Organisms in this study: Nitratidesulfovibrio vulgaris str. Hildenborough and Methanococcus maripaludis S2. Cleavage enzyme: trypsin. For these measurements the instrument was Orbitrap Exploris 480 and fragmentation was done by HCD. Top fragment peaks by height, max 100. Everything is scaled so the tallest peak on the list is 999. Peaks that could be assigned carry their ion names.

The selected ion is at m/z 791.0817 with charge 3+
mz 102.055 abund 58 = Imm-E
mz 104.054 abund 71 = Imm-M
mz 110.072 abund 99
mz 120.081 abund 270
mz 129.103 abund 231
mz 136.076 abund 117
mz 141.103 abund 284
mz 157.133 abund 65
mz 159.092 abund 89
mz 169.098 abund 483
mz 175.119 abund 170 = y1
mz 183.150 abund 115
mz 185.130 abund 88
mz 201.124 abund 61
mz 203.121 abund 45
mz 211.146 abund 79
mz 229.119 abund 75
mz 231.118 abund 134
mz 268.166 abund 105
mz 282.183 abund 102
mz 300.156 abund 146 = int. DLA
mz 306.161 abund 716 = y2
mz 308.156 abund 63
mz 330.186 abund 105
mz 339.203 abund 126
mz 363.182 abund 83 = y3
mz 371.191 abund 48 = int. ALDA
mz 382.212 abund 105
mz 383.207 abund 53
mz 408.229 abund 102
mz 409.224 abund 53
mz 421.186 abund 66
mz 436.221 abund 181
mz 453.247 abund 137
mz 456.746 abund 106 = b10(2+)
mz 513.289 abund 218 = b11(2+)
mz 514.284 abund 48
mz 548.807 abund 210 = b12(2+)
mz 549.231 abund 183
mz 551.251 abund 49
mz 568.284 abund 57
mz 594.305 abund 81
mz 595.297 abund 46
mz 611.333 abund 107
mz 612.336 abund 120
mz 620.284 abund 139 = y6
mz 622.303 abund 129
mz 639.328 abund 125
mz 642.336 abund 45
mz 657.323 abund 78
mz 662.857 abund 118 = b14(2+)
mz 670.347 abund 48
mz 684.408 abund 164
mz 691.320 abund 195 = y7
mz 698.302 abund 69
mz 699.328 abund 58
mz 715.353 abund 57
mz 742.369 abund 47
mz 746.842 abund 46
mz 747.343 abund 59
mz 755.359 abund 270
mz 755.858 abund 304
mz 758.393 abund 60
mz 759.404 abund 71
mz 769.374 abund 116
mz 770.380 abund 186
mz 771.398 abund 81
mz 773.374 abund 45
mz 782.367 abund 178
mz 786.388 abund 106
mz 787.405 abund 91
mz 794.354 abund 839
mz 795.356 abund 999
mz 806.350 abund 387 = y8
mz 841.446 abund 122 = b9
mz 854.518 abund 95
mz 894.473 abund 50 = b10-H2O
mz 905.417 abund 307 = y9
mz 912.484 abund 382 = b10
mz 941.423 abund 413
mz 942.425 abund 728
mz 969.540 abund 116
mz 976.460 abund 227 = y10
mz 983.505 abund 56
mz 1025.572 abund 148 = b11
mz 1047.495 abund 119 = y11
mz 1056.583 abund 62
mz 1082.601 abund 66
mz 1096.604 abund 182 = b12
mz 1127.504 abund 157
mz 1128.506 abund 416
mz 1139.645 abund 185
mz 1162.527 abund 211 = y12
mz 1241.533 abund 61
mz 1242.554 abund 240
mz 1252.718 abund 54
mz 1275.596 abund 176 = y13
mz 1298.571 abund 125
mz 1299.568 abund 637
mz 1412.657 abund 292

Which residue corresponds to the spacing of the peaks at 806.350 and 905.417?
Peak-to-peak difference 99.067; matches valine (V), residue mass 99.068.

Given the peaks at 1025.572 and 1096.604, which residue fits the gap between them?
Peak-to-peak difference 71.032; matches alanine (A), residue mass 71.037.

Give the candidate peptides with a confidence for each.
AALGKGDDLALALDAAVDAAGEGMR
ID confidence: 90%
Probably co-isolated: APLGNWFPFEDMR/2 at m/z 790.37, with b2 169.098, b3 282.183, b4 339.203, y3 421.186, b5 453.247, b6 639.328, y6 794.354, y7 941.423, y8 1127.504, y10 1298.571